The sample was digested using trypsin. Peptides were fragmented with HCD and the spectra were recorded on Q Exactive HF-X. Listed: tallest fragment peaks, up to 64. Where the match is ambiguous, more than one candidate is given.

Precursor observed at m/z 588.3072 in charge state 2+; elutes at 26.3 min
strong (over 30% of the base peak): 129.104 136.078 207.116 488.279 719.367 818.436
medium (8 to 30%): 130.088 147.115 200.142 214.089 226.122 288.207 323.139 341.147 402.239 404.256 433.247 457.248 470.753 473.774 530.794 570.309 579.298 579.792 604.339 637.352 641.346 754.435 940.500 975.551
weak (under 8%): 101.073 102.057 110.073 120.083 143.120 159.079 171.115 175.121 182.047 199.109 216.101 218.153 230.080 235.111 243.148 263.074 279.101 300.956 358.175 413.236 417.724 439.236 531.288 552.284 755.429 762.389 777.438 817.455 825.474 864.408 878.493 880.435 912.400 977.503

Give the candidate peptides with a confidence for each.
DNKVN(+0.98)AESGLK
P(correct): 99%

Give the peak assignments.
- 102.057: imm E
- 129.104: y1-H2O
- 130.088: y1-NH3
- 147.115: y1
- 230.080: b2
- 341.147: b3-NH3
- 358.175: b3
- 404.256: y4
- 439.236: b4-H2O
- 457.248: b4
- 473.774: y9^2+
- 530.794: y10^2+
- 579.298: precursor-H2O^2+
- 579.792: precursor-NH3^2+
- 604.339: y6
- 719.367: y7
- 818.436: y8

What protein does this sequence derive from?
Phosphoenolpyruvate-protein phosphotransferase (ptsP, A0A5F0N0H4, Carnobacterium divergens), residues 96 to 106; number of other genes with the same peptide: 1.

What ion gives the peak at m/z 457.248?
m/z 457.248, ion b4, the first 4 residues (DNKV), charge 1+.

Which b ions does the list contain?
b2, b3 and b4.